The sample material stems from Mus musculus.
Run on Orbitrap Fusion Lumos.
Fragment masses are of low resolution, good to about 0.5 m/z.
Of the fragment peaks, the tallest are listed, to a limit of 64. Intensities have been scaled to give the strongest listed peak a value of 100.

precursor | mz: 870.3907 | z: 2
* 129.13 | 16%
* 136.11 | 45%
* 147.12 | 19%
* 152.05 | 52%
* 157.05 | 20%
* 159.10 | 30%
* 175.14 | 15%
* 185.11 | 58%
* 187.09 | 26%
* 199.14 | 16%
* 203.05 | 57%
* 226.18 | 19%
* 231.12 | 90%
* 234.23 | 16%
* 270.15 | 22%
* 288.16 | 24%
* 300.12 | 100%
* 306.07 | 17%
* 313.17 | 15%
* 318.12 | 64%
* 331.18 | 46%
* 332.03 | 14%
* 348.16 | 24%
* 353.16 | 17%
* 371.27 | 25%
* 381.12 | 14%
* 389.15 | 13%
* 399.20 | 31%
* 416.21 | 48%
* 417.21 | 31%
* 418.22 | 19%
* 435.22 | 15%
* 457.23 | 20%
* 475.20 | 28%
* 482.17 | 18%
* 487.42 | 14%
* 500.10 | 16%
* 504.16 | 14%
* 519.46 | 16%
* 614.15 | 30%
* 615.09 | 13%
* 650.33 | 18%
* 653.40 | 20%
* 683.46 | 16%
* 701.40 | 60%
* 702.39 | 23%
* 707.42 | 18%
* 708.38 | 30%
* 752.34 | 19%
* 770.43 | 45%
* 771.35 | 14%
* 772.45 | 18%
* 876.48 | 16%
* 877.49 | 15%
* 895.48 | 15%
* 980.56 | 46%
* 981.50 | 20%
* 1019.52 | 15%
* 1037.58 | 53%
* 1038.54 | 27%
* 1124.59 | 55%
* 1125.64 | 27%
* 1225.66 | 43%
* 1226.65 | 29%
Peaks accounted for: y1-H2O+ (129.13) | y1+ (147.12) | a2+ (203.05) | b2+ (231.12) | y2+ (234.23) | b3-H2O+ (300.12) | y3-H2O+ (313.17) | b3+ (318.12) | y3+ (331.18) | a4+ (389.15) | b4-H2O+ (399.20) | y4+ (418.22) | y5-H2O+ (457.23) | y5+ (475.20) | y11-H3PO4++ (519.46) | y7+ (701.40) | y7+ M+1 (702.39) | y8-H3PO4+ (770.43) | y8-H3PO4+ M+1 (771.35) | y10-H3PO4+ (980.56) | y11-H3PO4+ (1037.58) | y12-H3PO4+ (1124.59) | y12-H3PO4+ M+1 (1125.64) | y13-H3PO4+ (1225.66) | y13-H3PO4+ M+1 (1226.65)
Matches:
1. TESVTSGPLS[+79.9663]PEGSPSK	98%
Mods: phosphorylation on S10; Molecular formula: C69H115N18O32P; Precursor mass error: +0.3 ppm; Intensity explained: 52%; Bonds covered: 8 of 16; Protein's organism: Mus musculus; Precursor neutral mass: 1738.767 Da